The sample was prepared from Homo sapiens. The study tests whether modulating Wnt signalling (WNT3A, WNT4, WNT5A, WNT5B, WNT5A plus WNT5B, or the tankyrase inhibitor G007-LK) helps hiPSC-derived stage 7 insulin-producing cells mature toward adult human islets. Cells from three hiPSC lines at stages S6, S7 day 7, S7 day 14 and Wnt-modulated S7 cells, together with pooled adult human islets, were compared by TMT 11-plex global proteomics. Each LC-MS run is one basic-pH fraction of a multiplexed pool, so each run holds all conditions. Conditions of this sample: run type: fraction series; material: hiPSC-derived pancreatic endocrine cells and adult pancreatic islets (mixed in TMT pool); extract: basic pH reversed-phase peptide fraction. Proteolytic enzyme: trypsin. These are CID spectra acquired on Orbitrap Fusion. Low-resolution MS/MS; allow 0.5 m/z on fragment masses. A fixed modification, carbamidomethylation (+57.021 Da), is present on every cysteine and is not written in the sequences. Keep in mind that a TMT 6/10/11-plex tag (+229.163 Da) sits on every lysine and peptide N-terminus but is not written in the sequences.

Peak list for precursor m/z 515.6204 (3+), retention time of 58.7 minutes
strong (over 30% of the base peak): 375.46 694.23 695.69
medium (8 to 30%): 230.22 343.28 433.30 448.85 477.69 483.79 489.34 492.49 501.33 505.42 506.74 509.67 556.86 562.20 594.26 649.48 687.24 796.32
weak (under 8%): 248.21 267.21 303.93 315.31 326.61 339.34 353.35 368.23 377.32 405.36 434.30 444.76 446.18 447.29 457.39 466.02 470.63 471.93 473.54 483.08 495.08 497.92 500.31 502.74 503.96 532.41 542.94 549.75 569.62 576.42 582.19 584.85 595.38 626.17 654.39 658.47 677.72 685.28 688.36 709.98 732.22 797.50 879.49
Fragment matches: y_2 (433.30) | y_3 (562.20) | y_4 (649.48) | y_5 (796.32) | y_7++ (506.74) | b_1 (377.32) | b_4++ (375.46) | b_5++ (448.85) | b_6++ (492.49) | b_7++ (556.86) | a_2 (505.42) | p-H2O+++ (509.67) | y_2 M+1 (434.30) | y_5 M+1 (797.50)
Sequences that fit: {"FRTDFSEGK": "99%"}
PTMs: only the fixed ones
Elemental formula: C64[13C]8H111N15[15N]2O20
Calculated mass: 1543.8400 Da
Matched intensity: 44%
Bond coverage: 6 of 8
From protein: DnaJ homolog subfamily C member 13 (DNAJC13, O75165)
Taxon: Homo sapiens